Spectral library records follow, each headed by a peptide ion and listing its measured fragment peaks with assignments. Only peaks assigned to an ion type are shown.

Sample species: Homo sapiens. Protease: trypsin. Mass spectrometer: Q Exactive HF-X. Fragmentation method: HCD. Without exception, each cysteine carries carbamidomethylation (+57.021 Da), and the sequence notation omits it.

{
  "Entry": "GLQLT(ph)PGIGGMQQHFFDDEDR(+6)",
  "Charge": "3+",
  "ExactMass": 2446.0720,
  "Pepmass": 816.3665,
  "mass": [242.150,296.166,299.171,325.187,382.210,425.211,495.300,540.236,783.706,794.332,802.335,850.877,879.390,919.411,927.914,949.404,969.428,1025.986,1086.463,1214.527,1587.663],
  "RelativeIntensity": [13,14,36,14,13,19,12,14,13,47,15,22,24,11,100,25,30,15,19,8,12],
  "ion": ["LQ internal","y2","b3","PGIG internal","PGIGG internal","y3","b5-H3PO4","y4","p-H3PO4³⁺","y13²⁺","y6","y14²⁺","y15²⁺","y16-NH3²⁺","y16²⁺","y7","y17-H3PO4²⁺","y18-H3PO4²⁺","y8","y9","y13"]
}
Reliability: secure